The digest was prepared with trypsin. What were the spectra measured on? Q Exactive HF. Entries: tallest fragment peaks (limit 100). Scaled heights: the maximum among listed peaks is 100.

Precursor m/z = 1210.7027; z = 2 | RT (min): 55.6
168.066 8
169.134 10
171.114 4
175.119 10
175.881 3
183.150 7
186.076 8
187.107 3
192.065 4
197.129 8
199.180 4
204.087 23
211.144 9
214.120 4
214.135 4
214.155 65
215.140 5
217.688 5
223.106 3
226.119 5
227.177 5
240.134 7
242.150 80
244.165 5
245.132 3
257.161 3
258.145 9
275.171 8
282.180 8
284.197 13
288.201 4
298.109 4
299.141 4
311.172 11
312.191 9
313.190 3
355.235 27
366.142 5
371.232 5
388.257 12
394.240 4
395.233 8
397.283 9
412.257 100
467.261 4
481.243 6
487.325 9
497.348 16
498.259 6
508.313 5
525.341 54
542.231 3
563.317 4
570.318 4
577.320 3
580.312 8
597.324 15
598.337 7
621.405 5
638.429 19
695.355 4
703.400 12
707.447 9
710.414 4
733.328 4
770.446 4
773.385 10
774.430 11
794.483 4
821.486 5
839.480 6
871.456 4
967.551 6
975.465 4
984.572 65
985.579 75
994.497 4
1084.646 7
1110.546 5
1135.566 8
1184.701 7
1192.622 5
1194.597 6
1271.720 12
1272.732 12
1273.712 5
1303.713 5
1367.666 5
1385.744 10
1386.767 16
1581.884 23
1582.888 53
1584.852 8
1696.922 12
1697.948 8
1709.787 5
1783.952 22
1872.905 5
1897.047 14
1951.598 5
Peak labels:
275.171: y2
388.257: y3
487.325: y4
703.400: y6
774.430: y7
984.572: y9
1184.701: y11
1271.720: y12
1581.884: y15
242.150: b2
355.235: b3
412.257: b4
525.341: b5
638.429: b6
257.161: y2-H2O
258.145: y2-NH3
371.232: y3-NH3
967.551: y9-NH3
394.240: b4-H2O
707.447: b7-H2O
821.486: b8-H2O
214.155: a2
497.348: a5
169.134: PV-CO internal
171.114: IG internal
183.150: PI-CO internal
197.129: PV internal
199.180: II-CO internal
211.144: PI internal
214.120: VN internal
227.177: II internal
282.180: PIA internal
284.197: IIG internal
311.172: NPV internal
397.283: IIGI internal
498.259: PIASE internal
597.324: PIASEV internal
985.579: y9 13C
1272.732: y12 13C
Peptide call: (cam)-AIIGIISNPVNSTVPIASEVLQK
Estimated confidence: favoured
Precursor neutral mass: 2419.391 Da